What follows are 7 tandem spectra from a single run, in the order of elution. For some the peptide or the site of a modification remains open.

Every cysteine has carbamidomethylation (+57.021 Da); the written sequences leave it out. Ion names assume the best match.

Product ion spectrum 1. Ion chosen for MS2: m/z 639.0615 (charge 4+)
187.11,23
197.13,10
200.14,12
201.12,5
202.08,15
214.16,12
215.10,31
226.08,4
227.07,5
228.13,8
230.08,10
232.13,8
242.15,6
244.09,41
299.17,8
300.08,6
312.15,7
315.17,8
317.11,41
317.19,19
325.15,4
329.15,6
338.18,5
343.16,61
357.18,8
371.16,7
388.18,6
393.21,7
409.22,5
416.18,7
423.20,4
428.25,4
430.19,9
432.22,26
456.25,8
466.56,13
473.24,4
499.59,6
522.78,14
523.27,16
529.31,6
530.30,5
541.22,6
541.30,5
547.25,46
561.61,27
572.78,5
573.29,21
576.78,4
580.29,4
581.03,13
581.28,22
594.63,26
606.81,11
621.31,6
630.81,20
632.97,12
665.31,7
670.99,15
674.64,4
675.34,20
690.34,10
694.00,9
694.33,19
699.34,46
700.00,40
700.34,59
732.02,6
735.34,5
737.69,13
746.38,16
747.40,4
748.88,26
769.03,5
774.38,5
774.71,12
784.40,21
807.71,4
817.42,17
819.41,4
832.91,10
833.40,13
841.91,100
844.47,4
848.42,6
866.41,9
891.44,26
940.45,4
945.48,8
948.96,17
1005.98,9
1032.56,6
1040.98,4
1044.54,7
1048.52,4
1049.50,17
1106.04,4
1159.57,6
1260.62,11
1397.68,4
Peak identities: no ion series assigned
Candidates: unknown

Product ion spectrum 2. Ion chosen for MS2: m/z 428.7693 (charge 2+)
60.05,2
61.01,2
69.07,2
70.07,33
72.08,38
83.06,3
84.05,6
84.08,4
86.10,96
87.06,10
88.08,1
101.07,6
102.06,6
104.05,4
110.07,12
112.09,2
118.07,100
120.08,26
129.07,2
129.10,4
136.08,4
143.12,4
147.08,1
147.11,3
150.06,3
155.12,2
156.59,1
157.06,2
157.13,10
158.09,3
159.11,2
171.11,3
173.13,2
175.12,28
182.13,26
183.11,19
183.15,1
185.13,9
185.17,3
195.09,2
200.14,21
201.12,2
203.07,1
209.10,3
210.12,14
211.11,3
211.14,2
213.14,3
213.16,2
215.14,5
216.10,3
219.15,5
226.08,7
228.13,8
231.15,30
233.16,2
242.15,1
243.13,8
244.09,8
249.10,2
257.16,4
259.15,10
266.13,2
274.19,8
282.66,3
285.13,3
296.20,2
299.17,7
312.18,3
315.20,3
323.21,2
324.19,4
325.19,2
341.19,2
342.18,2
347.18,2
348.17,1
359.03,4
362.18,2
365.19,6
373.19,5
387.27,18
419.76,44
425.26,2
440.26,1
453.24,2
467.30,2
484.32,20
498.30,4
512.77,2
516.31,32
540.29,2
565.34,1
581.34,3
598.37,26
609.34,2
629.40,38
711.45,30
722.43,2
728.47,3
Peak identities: 72.08: imm. V, 84.05: imm. E-18, 86.10: imm. L/I, 101.07: a1, 102.06: imm. E, 112.09: imm. R-17, 158.09: y1-17, 175.12: y1, 185.17: internal VI-28, 200.14: a2, 210.12: b2-18, 211.11: b2-17, 213.16: internal VI, 215.14: internal IE-28, 228.13: b2, 243.13: internal IE, 257.16: y2-17, 274.19: y2, 315.20: y5^2+, 324.19: b3-17, 387.27: y3, 419.76: parent-18^2+, 453.24: b4-17, 498.30: y4-18, 516.31: y4, 565.34: b5-18, 629.40: y5, 728.47: y6
Candidates:
* QVIELVR: fairly confident
Modifications: none
Elemental formula: C38H69N11O11
Cleavages seen: 6 of 6

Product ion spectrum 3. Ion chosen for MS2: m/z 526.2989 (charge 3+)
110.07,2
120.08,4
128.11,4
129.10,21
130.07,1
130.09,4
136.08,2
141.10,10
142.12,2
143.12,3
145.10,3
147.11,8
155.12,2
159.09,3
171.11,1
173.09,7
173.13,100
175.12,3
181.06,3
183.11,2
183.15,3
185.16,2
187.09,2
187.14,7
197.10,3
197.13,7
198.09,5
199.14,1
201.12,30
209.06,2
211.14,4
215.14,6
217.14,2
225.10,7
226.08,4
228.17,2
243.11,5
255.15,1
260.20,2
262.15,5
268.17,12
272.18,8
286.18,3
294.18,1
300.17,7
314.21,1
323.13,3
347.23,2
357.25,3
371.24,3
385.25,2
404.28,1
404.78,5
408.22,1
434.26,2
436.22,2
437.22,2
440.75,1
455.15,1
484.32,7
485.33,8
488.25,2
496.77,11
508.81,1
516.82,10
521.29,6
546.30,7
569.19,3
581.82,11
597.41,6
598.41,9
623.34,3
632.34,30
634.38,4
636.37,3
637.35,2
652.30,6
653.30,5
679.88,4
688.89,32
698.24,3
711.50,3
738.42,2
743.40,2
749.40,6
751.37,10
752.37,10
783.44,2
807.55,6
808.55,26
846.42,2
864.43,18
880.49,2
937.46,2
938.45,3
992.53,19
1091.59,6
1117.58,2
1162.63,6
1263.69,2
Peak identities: no ion series assigned
Candidates: none found
Some peaks fit a peptide that may have been co-isolated: HSDDNEPFSALAFK [z=3] - 147.11: y1, 225.10: b2, 294.18: y2, 455.15: b4, 569.19: b5, 636.37: y6, 698.24: b6, 783.44: y7, 880.49: y8

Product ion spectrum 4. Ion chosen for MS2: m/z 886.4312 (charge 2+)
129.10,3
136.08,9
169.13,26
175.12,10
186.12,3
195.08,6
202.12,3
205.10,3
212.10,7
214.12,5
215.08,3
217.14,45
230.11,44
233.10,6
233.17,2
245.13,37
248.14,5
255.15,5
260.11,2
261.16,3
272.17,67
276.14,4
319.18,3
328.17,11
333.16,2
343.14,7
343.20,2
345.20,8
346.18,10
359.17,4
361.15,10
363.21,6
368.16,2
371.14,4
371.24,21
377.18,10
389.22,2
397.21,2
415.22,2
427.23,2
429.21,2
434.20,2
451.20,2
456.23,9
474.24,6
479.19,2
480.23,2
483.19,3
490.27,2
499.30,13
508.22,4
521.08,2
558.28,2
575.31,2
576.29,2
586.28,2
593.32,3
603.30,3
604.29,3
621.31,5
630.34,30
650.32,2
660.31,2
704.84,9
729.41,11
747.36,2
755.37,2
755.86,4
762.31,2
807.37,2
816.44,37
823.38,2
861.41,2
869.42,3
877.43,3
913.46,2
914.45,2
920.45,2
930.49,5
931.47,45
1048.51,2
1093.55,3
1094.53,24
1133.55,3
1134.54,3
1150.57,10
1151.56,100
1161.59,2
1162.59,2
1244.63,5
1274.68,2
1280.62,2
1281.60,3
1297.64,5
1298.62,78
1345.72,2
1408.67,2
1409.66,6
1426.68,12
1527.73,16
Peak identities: no ion series assigned
Candidates: unidentified

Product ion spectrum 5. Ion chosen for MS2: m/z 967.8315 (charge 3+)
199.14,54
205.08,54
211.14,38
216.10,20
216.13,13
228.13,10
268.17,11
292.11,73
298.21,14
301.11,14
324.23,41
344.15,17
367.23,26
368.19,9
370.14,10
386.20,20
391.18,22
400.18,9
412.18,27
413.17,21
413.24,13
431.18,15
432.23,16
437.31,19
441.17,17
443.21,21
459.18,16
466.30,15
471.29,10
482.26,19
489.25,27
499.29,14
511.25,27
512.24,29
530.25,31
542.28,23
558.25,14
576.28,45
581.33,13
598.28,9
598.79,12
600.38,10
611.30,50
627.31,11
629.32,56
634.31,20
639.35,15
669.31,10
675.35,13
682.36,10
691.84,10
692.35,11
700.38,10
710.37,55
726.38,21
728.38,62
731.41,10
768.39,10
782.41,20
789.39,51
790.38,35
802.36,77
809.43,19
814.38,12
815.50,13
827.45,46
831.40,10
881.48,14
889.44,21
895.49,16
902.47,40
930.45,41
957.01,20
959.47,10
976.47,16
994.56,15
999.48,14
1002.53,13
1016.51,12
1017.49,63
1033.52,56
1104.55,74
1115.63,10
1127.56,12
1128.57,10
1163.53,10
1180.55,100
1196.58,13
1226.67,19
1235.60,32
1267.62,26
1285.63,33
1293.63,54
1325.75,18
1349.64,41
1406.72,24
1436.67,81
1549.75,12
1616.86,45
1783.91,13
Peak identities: no ion series assigned
Candidates: unidentified
Some peaks fit a peptide that may have been co-isolated: GITNLSNMAMINVSGPGMK [z=2] - 386.20: b4, 432.23: y4, 489.25: y5, 499.29: b5, 576.28: y6, 675.35: y7, 789.39: y8, 831.40: b8, 902.47: y9, 1033.52: y10, 1104.55: y11, 1235.60: y12, 1349.64: y13, 1436.67: y14, 1549.75: y15

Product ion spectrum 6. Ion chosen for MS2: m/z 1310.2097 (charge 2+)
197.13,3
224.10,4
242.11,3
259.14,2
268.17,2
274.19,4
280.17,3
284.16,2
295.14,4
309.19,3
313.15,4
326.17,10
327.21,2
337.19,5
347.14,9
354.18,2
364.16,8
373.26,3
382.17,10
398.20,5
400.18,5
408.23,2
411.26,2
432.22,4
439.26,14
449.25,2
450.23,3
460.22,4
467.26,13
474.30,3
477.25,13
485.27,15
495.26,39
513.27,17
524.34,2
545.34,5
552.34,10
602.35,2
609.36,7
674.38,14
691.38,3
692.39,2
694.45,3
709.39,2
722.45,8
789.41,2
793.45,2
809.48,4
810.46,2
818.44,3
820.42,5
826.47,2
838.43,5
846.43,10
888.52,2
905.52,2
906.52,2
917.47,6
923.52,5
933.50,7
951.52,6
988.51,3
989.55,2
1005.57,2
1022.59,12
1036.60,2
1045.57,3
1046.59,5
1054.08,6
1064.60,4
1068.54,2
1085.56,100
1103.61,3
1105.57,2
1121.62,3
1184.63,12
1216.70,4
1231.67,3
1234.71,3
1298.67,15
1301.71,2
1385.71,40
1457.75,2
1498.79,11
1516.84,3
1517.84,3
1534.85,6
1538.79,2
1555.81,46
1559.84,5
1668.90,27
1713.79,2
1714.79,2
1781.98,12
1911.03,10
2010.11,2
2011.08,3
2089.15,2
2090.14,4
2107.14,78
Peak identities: no ion series assigned
Candidates: unknown

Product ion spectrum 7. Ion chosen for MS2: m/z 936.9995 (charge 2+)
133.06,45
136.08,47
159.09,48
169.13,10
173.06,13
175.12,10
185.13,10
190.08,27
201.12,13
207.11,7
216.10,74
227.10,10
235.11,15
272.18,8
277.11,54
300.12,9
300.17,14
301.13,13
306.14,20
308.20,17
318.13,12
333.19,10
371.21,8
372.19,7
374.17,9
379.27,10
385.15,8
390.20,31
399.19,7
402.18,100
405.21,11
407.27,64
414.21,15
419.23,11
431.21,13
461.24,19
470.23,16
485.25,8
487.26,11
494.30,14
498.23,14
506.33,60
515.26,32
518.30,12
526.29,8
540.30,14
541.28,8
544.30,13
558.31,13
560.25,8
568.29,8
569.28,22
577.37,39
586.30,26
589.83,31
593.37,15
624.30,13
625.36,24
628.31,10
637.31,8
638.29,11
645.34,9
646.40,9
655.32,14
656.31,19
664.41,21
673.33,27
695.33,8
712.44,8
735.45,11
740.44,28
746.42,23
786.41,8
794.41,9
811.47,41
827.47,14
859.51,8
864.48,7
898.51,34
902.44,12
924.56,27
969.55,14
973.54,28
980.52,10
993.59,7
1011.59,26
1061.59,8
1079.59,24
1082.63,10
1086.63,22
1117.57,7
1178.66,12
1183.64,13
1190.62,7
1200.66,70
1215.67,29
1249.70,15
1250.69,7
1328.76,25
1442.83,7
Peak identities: no ion series assigned
Candidates: unassigned

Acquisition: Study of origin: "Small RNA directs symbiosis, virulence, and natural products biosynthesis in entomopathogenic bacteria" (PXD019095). Organism of origin: Photorhabdus laumondii. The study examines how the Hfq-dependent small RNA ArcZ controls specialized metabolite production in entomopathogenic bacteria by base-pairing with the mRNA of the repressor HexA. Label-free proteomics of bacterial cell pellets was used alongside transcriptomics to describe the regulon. Proteolysis: trypsin. Instrument | Q Exactive.